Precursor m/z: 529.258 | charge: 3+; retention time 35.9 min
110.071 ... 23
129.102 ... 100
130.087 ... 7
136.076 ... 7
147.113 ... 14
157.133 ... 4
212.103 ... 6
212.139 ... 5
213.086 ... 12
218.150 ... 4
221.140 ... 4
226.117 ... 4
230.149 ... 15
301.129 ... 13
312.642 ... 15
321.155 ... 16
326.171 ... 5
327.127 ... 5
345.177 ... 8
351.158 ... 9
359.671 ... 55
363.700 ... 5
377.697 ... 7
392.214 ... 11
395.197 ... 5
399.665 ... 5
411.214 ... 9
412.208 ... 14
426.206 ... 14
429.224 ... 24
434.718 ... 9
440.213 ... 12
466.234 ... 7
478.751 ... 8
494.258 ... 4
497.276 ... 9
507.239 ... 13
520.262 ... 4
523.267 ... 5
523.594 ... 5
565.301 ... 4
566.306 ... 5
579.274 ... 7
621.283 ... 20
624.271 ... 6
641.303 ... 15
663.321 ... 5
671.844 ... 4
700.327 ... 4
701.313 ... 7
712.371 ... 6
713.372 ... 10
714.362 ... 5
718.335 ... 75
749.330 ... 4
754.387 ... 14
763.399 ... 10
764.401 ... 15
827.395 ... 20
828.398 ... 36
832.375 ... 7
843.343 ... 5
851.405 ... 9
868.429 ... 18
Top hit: KYHPDLNPNDSSAK, very strong, 99%
Formula: C68H104N20O24
Theoretical neutral mass: 1584.7532 Da
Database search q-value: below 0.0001
Order not shown by the fragments: K1-H3, P4-D5
Peak labels:
110.071 immonium H
129.102 y1-18
130.087 y1-17
136.076 immonium Y
147.113 y1
212.103 int(NP)
213.086 int(PD)
218.150 y2
301.129 int(YH)
312.642 b5-17^2
321.155 b5^2
326.171 int(PDL)
327.127 int(PND)
351.158 y7-17^2
359.671 y7^2
377.697 b6^2
392.214 y4
411.214 b3-18
426.206 b7-17^2
429.224 b3
434.718 b7^2
440.213 int(PDLN)
507.239 y5
579.274 y11^2
621.283 y6
624.271 b5-17
641.303 b5
700.327 y7-18
701.313 y7-17
718.335 y7
754.387 b6
832.375 y8
851.405 b7-17
868.429 b7
Likely co-fragmented peptide: TKDFVAM[+15.9949]TK/2 at m/z 528.77, with b2 230.149, b3 345.177, y3 395.197, y4 466.234, y5 565.301, y6 712.371, y7 827.395

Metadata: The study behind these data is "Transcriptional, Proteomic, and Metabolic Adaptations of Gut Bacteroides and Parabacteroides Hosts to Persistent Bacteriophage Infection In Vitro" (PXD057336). The digest was prepared with trypsin. Mass spectrometer Orbitrap Exploris 480, fragmentation HCD.